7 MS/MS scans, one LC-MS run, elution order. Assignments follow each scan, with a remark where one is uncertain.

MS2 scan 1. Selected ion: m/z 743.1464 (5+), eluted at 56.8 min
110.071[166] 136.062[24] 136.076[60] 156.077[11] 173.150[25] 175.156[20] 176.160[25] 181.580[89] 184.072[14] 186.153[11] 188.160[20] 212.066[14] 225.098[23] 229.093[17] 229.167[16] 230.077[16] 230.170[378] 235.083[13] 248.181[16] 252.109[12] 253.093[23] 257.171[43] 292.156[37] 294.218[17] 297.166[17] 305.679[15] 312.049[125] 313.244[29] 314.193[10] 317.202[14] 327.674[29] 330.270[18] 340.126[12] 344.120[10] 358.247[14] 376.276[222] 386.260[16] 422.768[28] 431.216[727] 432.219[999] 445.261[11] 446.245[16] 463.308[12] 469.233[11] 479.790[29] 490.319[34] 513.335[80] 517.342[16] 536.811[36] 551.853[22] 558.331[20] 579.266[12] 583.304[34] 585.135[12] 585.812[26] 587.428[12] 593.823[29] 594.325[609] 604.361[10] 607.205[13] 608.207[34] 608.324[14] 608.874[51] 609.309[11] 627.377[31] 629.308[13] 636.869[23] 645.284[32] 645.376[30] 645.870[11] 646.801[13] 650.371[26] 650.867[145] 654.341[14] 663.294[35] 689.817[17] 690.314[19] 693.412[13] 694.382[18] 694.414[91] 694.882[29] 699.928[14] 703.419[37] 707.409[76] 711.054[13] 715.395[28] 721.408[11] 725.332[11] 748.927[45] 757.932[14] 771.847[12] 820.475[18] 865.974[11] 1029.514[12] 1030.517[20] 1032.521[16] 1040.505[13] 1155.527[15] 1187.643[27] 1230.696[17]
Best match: (+229.16)-K(+229.16)QENNDILTTNNNDY(+79.97)SHDNSNDNHK(+229.16) (confidence 0.50) / (+229.16)-K(+229.16)QENNDILTTNNNDYS(+79.97)HDNSNDNHK(+229.16) (confidence 0.20) / (+229.16)-K(+229.16)QENNDILT(+79.97)TNNNDYSHDNSNDNHK(+229.16) (confidence 0.10)
Too few site-determining ions to place the modification firmly.
Protein: Phosphoglycerate mutase (PF3D7_1409600, Q8ILZ9) | Organism: Plasmodium falciparum
Identified fragments under the best match: immonium H (110.071), immonium Y (136.076), intact tag (230.170), y2++ (257.171), b1++ (294.218), y3-NH3++ (305.679), y3++ (314.193), int SHD (340.126), int NND (344.120), b2++ (358.247), y1 (376.276), b3++ (422.768), b4++ (479.790), y2 (513.335), b5++ (536.811), b6-NH3++ (585.812), b1 (587.428), b6++ (594.325), y3 (627.377), y9-NH3++ (646.801), b7++ (650.867), y10-H2O++ (689.817), y10-NH3++ (690.314), b8++ (707.409), b9-H2O++ (748.927), b9++ (757.932), y7-NH3 (1040.505), y8-NH3 (1155.527), b6 (1187.643)

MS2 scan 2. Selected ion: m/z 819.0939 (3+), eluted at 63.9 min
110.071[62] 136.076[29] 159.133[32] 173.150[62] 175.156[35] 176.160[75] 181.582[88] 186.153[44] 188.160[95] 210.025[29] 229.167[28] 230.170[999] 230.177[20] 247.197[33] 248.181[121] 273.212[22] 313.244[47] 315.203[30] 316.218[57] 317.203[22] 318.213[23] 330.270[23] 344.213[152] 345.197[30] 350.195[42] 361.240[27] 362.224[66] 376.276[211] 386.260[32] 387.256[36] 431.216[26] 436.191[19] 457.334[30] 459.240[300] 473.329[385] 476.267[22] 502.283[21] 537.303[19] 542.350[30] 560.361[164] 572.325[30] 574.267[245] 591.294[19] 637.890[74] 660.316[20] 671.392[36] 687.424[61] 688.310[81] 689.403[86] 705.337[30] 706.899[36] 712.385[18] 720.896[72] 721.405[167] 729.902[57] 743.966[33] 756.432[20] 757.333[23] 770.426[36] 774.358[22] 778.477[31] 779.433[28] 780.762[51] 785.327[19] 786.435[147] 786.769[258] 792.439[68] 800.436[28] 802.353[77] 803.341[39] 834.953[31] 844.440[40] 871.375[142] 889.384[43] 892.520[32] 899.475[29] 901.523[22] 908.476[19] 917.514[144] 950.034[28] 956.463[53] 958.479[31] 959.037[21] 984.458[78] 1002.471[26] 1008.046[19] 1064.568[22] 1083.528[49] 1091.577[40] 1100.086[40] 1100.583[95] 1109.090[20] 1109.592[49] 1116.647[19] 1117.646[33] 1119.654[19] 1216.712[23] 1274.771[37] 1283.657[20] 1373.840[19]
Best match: (+229.16)-NDDNNS(+79.97)IVK(+229.16)VEESPK(+229.16) (confidence 0.99)
Formula: C93[13C]12H175N23[15N]3O38P | Calculated monoisotopic mass: 2454.2612 Da | Protein: P-type sodium-transporting ATPase4 (ATP4, A0A143ZZK9) | Organism: Plasmodium falciparum
Identified fragments: intact tag (230.170), a1 (316.218), b1 (344.213), y1 (376.276), int VK(+229.16) (457.334), b2 (459.240), y2 (473.329), y3-H2O (542.350), y3 (560.361), b3 (574.267), y7++ (637.890), a4 (660.316), y4-H2O (671.392), y8++ (687.424), b4 (688.310), y4 (689.403), b9-H3PO4++ (720.896), y9++ (743.966), b10-H3PO4++ (770.426), a5 (774.358), y10-H3PO4++ (778.477), b5-NH3 (785.327), p-H3PO4+++ (786.435), p-H3PO4+++ M+1 (786.769), y5-H2O (800.436), b5 (802.353), b11-H3PO4++ (834.953), b6-H3PO4 (871.375), y12-H3PO4++ (892.520), b12-H3PO4++ (899.475), y6 (917.514), y13-H3PO4++ (950.034), b7-H3PO4 (984.458), b8-H3PO4 (1083.528), y7 (1274.771), y8 (1373.840)

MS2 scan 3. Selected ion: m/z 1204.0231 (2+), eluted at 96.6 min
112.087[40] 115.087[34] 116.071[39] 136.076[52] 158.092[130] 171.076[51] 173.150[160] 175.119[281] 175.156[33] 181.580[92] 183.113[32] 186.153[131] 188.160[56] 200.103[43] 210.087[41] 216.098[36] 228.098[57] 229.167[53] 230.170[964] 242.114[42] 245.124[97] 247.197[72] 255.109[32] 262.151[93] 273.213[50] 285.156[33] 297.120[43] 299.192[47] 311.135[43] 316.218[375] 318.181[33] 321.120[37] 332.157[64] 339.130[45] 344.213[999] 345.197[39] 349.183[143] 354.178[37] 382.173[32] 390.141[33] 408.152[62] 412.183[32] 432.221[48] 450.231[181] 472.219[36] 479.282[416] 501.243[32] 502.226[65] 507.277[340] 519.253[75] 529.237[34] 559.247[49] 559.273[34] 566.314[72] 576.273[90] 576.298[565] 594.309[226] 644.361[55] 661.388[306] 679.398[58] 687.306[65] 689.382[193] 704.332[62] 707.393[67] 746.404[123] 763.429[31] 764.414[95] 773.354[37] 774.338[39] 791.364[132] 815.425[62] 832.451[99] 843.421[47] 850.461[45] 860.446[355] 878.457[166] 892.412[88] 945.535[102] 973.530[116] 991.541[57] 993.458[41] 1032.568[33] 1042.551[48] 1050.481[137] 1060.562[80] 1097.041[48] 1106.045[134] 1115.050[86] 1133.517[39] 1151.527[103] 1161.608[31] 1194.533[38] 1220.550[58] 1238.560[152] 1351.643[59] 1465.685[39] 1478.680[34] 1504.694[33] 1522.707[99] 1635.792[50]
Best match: (+229.16)-NYS(+79.97)LGNLSTGTTSQGS(+79.97)TSSR (confidence 0.85) / (+229.16)-NYS(+79.97)LGNLSTGTTSQGST(+79.97)SSR (confidence 0.10)
Too few site-determining ions to place the modification firmly.
Formula: C88[13C]4H154N27[15N]O43P2 | Calculated monoisotopic mass: 2406.0304 Da | Protein: Uncharacterized protein (PF3D7_0702500, Q8IC42) | Organism: Plasmodium falciparum
Identified fragments under the best match: immonium R-NH3 (112.087), immonium Y (136.076), y1-NH3 (158.092), y1 (175.119), int SQ (216.098), intact tag (230.170), y2-NH3 (245.124), y2 (262.151), int LGN (285.156), a1 (316.218), y3-NH3 (332.157), b1 (344.213), y3 (349.183), y4-H2O (432.221), y4 (450.231), a2 (479.282), b2 (507.277), y5-H3PO4 (519.253), y6-H3PO4 (576.273), b3-H3PO4 (576.298), b4-H3PO4 (689.382), y7-H3PO4 (704.332), b5-H3PO4 (746.404), y8-H3PO4 (791.364), b6-H3PO4 (860.446), y9-H3PO4 (892.412), b7-H3PO4 (973.530), y10-H3PO4 (993.458), y11-H3PO4 (1050.481), b8-H3PO4 (1060.562), y12-H3PO4 (1151.527), b9-H3PO4 (1161.608), y13-H3PO4 (1238.560), y14-H3PO4 (1351.643), y15-H3PO4 (1465.685), y16-H3PO4 (1522.707)

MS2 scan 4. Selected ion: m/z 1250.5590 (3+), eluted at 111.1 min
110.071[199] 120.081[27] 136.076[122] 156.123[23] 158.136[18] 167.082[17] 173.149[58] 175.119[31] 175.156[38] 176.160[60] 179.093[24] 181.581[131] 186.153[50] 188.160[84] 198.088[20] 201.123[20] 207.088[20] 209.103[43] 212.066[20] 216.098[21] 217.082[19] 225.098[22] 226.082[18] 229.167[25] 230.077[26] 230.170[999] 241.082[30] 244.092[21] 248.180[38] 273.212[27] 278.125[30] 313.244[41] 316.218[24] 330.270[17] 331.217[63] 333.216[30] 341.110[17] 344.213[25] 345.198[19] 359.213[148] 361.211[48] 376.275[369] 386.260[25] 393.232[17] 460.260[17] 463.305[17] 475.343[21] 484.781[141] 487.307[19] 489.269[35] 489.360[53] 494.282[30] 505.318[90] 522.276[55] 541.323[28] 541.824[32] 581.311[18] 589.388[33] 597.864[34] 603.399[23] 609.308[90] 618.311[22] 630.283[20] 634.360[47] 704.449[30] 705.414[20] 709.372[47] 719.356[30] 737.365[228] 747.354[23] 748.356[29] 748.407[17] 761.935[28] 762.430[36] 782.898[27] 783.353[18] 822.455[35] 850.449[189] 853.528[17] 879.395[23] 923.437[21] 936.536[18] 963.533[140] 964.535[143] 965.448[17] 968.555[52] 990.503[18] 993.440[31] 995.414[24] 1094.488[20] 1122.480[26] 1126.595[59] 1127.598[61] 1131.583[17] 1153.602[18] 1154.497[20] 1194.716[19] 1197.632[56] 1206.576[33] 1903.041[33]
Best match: (+229.16)-EYSQILYAHS(+79.97)QESDINY(+79.97)ISENNQEEK(+229.16) (confidence 0.35) / (+229.16)-EYSQILYAHSQES(+79.97)DINY(+79.97)ISENNQEEK(+229.16) (confidence 0.30) / (+229.16)-EYSQILYAHS(+79.97)QES(+79.97)DINYISENNQEEK(+229.16) (confidence 0.20) / (+229.16)-EYSQILYAHS(+79.97)QESDINYIS(+79.97)ENNQEEK(+229.16) (confidence 0.05)
Too few site-determining ions to place the modification firmly.
Protein: Vacuolar protein sorting-associated protein 33, putative (PF3D7_0935200, Q8I2G8) | Organism: Plasmodium falciparum
Identified fragments under the best match: immonium H (110.071), immonium Y (136.076), intact tag (230.170), a1 (331.217), b1 (359.213), y1 (376.275), y2-H2O (487.307), a2 (494.282), y2 (505.318), b2 (522.276), a3 (581.311), b3 (609.308), y3 (634.360), a4 (709.372), b4-H2O (719.356), b4 (737.365), a5 (822.455), b5 (850.449), b6 (963.533), b6 M+1 (964.535), y6 (990.503), b16++ (1094.488), b7 (1126.595), b7 M+1 (1127.598), b8 (1197.632), y8 (1206.576)

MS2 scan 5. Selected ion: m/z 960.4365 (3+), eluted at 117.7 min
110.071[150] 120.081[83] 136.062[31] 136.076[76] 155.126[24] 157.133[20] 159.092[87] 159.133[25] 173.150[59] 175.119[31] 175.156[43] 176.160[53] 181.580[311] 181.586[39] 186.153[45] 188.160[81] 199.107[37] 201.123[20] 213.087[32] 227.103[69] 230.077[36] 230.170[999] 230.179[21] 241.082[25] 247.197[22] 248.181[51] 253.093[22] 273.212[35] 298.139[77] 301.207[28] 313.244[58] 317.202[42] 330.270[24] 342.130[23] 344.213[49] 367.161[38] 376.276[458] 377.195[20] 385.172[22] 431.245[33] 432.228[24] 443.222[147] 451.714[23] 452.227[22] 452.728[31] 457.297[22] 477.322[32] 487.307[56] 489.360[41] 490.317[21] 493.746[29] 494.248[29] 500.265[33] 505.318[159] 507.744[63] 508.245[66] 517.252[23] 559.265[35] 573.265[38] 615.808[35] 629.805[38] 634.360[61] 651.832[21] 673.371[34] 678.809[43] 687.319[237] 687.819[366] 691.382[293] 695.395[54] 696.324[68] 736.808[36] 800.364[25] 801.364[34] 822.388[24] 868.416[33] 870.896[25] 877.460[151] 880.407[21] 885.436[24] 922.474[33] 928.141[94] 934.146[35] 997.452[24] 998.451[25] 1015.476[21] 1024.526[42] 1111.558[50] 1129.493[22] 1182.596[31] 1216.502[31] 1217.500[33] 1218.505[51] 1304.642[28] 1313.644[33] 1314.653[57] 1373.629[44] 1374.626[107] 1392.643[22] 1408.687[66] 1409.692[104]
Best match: (+229.16)-SNS(+79.97)RNDEMLDPEASFWGEEK(+229.16) (confidence 0.99)
Formula: C114[13C]8H186N29[15N]2O45PS | Calculated monoisotopic mass: 2878.2886 Da | Protein: Apical membrane antigen 1 (PF3D7_1133400, Q7KQK5) | Organism: Plasmodium falciparum
Identified fragments: immonium F (120.081), immonium W (159.092), intact tag (230.170), int PEA (298.139), b1 (317.202), int DPE (342.130), y1 (376.276), int PEAS (385.172), b2 (431.245), b6-H3PO4++ (443.222), y2-H2O (487.307), b3-H3PO4 (500.265), y2 (505.318), b7-H3PO4++ (507.744), b7-H3PO4++ M+1 (508.245), b8-H3PO4++ (573.265), b9-H3PO4++ (629.805), y3 (634.360), y4-H2O (673.371), b10-H3PO4++ (687.319), b10-H3PO4++ M+1 (687.819), y4 (691.382), b12-H3PO4++ (800.364), y5 (877.460), b6-H3PO4 (885.436), y15-H2O++ (997.452), y6 (1024.526), y7 (1111.558), y8 (1182.596), b10-H3PO4 (1373.629), y10 (1408.687), y10 M+1 (1409.692)

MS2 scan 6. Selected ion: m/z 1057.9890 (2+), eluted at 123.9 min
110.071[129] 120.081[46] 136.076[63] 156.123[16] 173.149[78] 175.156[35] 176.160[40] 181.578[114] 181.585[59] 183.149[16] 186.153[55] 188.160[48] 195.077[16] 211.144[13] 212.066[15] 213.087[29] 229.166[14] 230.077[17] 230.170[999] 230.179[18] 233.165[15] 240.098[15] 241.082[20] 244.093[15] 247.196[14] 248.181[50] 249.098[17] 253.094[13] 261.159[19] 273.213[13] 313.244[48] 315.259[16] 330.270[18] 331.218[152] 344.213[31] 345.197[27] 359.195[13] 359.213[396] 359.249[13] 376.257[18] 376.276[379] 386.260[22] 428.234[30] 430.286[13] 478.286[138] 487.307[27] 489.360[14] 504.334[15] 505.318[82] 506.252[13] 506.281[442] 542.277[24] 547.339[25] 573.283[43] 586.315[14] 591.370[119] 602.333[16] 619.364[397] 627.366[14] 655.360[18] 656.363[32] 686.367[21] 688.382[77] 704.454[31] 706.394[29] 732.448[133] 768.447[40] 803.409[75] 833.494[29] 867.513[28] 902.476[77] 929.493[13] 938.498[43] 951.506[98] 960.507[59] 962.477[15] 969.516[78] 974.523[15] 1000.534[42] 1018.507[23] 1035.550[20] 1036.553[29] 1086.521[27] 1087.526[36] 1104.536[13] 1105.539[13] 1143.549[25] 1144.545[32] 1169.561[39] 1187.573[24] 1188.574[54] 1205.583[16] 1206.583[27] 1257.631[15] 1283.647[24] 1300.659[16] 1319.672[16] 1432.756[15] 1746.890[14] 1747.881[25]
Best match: (+229.16)-EFIITS(+79.97)DVDS(+79.97)NEK(+229.16) (confidence 0.50) / (+229.16)-EFIIT(+79.97)SDVDS(+79.97)NEK(+229.16) (confidence 0.45)
Too few site-determining ions to place the modification firmly.
Protein: Uncharacterized protein (PF3D7_1014900, Q8IJP6) | Organism: Plasmodium falciparum
Identified fragments under the best match: immonium F (120.081), intact tag (230.170), int FI-CO (233.165), int NE (244.093), int FI (261.159), a1 (331.218), b1 (359.213), y1-NH3 (359.249), y1 (376.276), a2 (478.286), y2-H2O (487.307), y2 (505.318), b2 (506.281), a3 (591.370), y3-NH3 (602.333), b3 (619.364), y4-H3PO4 (688.382), a4 (704.454), b4 (732.448), y5-H3PO4 (803.409), b5 (833.494), y6-H3PO4 (902.476)

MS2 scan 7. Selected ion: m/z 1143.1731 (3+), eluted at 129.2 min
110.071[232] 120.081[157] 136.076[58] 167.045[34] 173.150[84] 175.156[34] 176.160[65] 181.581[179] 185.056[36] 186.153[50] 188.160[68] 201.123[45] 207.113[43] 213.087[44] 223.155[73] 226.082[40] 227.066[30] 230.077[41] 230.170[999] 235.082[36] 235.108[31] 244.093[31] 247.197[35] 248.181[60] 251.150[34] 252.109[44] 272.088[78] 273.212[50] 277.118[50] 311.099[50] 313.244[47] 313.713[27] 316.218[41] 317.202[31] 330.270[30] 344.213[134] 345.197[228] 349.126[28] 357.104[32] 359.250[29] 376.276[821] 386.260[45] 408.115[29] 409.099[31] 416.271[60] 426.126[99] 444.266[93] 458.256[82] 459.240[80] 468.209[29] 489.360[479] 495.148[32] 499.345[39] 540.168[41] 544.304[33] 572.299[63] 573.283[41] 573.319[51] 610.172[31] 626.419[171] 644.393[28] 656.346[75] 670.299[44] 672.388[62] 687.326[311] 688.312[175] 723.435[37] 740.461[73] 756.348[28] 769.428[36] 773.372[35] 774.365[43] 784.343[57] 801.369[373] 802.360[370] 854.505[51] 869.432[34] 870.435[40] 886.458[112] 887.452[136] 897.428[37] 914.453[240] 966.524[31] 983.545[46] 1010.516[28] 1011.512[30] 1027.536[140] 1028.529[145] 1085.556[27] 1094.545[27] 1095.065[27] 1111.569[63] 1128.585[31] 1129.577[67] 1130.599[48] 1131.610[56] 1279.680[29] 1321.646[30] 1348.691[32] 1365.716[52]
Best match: (+229.16)-NNNDNILTS(+79.97)NS(+79.97)GSDDISFFENNHIK(+229.16) (confidence 0.20) / (+229.16)-NNNDNILTS(+79.97)NSGS(+79.97)DDISFFENNHIK(+229.16) (confidence 0.20) / (+229.16)-NNNDNILTS(+79.97)NSGSDDIS(+79.97)FFENNHIK(+229.16) (confidence 0.15) / (+229.16)-NNNDNILTSNS(+79.97)GS(+79.97)DDISFFENNHIK(+229.16) (confidence 0.10)
Too few site-determining ions to place the modification firmly.
Identified fragments under the best match: immonium H (110.071), immonium F (120.081), int IS (201.123), int SF-CO (207.113), int HI-CO (223.155), int EN-H2O (226.082), int ND (230.077), intact tag (230.170), int SF (235.108), int EN (244.093), int HI (251.150), int NH (252.109), int FE (277.118), y3++ (313.713), a1 (316.218), b1 (344.213), y1-NH3 (359.250), y1 (376.276), b2 (458.256), y2 (489.360), a3 (544.304), b3 (572.299), y3 (626.419), b4-NH3 (670.299), b4 (687.326), y4-NH3 (723.435), y4 (740.461), a5 (773.372), b5-NH3 (784.343), b5 (801.369), y5 (854.505), a6 (886.458), b6-NH3 (897.428), b6 (914.453), y6-NH3 (966.524), y6 (983.545), b7-NH3 (1010.516), b7-NH3 M+1 (1011.512), b7 (1027.536), b8 (1128.585)

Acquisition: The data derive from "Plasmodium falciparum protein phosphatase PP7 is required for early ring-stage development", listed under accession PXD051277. Organism of origin: Plasmodium falciparum 3D7. Conditions of this sample: strain: 3D7 DiCre PP7-HA:loxP; material: schizonts (saponin-lysed parasite pellet); medium: RPMI 1640 with Albumax II in human erythrocytes; extract: SMOAC phosphopeptide enrichment, basic reversed-phase fractionation; tmt channels: vehicle (DMSO) vs rapamycin-induced PP7 disruption, 5 each; fraction: fraction 4. The enzyme used for digestion was trypsin. Which instrument and fragmentation? Orbitrap Eclipse and HCD.